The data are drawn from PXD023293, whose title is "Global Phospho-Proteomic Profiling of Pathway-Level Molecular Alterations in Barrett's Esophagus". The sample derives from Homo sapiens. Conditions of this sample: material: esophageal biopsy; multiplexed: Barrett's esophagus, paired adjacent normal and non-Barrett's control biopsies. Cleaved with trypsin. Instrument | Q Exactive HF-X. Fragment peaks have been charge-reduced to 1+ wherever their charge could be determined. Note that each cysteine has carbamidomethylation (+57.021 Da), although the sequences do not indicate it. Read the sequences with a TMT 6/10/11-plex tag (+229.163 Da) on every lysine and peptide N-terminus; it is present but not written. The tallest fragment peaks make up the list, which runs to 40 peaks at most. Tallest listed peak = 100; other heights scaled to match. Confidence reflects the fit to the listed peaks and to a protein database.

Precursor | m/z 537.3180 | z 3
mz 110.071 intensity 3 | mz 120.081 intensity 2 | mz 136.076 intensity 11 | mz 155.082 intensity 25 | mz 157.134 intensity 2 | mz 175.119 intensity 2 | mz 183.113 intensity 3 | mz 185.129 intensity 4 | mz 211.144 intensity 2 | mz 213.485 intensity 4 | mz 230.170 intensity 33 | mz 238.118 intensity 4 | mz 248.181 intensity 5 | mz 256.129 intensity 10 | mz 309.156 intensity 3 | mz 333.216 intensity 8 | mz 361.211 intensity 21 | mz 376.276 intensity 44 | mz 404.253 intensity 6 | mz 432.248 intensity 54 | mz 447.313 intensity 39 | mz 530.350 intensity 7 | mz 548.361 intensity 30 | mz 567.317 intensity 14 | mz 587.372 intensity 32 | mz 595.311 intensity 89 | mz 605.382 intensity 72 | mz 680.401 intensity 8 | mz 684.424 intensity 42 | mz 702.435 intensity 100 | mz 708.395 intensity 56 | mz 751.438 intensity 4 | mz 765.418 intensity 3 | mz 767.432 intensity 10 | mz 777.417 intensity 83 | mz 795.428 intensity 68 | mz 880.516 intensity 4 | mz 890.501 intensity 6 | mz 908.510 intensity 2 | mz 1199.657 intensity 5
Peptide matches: {"MAYLSIPGTAK": "99%"}
Chemical formula: C68[13C]8H126N14[15N]2O19S
Monoisotopic mass: 1608.9315 Da
Precursor mass error: +0.4 ppm
Share of listed intensity explained: 96%
Cleavages seen: 10 of 10
Protein match: Calcium-activated chloride channel regulator 4 (CLCA4, Q14CN2)
Location: 551-561
Taxon: Homo sapiens
Explained peaks:
136.076 immonium Y
155.082 int. PG
211.144 int. IP
230.170 cleaved tag
238.118 int. PGT-H2O
256.129 int. PGT
333.216 a_1
361.211 b_1
376.276 y_1
404.253 a_2
432.248 b_2
447.313 y_2
530.350 y_3-H2O
548.361 y_3
567.317 a_3
587.372 y_4-H2O
595.311 b_3
605.382 y_4
680.401 a_4
684.424 y_5-H2O
702.435 y_5
708.395 b_4
767.432 a_5
777.417 b_5-H2O
795.428 b_5
880.516 a_6
890.501 b_6-H2O
908.510 b_6